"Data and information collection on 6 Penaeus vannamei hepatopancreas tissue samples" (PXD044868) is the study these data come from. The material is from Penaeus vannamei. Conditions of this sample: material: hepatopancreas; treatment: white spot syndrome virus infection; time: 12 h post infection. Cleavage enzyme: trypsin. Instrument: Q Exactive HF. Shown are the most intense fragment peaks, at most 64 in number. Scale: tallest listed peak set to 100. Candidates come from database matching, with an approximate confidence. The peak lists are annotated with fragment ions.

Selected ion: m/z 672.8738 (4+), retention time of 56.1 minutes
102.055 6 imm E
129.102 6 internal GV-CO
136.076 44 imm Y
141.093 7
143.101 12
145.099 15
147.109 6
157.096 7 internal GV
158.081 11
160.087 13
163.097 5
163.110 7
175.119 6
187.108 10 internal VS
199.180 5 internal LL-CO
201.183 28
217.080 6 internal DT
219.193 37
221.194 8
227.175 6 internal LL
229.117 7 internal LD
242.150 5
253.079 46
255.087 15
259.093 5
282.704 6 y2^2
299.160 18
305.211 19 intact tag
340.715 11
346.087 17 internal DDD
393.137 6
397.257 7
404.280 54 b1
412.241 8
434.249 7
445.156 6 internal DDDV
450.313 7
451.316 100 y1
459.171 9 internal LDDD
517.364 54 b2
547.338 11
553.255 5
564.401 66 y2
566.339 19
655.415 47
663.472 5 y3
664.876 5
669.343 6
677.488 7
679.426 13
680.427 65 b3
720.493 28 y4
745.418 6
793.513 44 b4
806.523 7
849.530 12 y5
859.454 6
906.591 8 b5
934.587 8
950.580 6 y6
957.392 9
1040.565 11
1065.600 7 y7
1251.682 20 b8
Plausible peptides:
#1 (itraq8)-VIYLLDDDVSSVDTEGVLK(itraq8) [99%]
Modified residues: an iTRAQ 8-plex tag on the N-terminus and an iTRAQ 8-plex tag on K19
Theoretical neutral mass: 2687.4731 Da
Mass error: -2.6 ppm
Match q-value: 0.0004
Source protein: glutamine--fructose-6-phosphate transaminase (isomerizing) (C7M84_025573, A0A423TXW9)
Residues: 243-261
Species: Penaeus vannamei